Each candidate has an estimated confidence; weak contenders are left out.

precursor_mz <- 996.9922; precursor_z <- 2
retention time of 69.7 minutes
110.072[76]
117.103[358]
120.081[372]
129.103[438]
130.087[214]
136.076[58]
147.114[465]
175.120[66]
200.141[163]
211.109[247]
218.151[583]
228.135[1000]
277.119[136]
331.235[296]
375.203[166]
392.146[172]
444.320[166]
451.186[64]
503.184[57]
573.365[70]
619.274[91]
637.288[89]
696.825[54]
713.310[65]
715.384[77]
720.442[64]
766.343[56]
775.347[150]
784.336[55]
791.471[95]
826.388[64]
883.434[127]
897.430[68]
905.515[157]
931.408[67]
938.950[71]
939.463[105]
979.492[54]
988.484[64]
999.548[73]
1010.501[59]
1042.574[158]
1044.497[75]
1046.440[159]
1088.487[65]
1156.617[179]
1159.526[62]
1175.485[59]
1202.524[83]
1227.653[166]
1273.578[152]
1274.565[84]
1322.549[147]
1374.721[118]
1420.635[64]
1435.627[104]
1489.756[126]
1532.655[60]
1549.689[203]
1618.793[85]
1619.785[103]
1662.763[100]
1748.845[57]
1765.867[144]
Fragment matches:
| m/z | ion |
|---|---|
| 147.114 | y1 +K |
| 218.151 | y2 +A |
| 331.235 | y3 +L |
| 444.320 | y4 +L |
| 573.365 | y5 +E |
| 791.471 | y7 +AF |
| 905.515 | y8 +N |
| 1042.574 | y9 +H |
| 1156.617 | y10 +N |
| 1227.653 | y11 +A |
| 1374.721 | y12 +F |
| 1489.756 | y13 +D |
| 1618.793 | y14 +E |
| 1765.867 | y15 +F |
| 883.434 | y15 2+ |
| 228.135 | b2 +VQ |
| 375.203 | b3 +F |
| 619.274 | b5 +ED |
| 766.343 | b6 +F |
| 1088.487 | b9 +ANH |
| 1202.524 | b10 +N |
| 1273.578 | b11 +A |
| 637.288 | b11 2+ |
| 1420.635 | b12 +F |
| 1549.689 | b13 +E |
| 775.347 | b13 2+ |
| 1662.763 | b14 +L |
| 129.103 | y1-H2O |
| 130.087 | y1-NH3 |
| 1748.845 | y15-NH3 |
| 938.950 | y16-NH3 2+ |
| 211.109 | b2-NH3 |
| 1532.655 | b13-NH3 |
| 200.141 | a2 |
| 988.484 | precursor-NH3 2+ |
| 277.119 | internal-FE |
| 392.146 | internal-FED |
| 110.072 | immonium H |
| 120.081 | immonium F |
| 1619.785 | y14 M+1 |
Top candidate: VQFEDFANHNAFELLAK
Match probability: 99%
Elemental formula: C92H133N23O27; Calculated mass: 1991.9741 Da; Measured neutral mass: 1991.970 Da

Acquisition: Enzymatic digestion was performed using trypsin. Peptide fragmentation: HCD.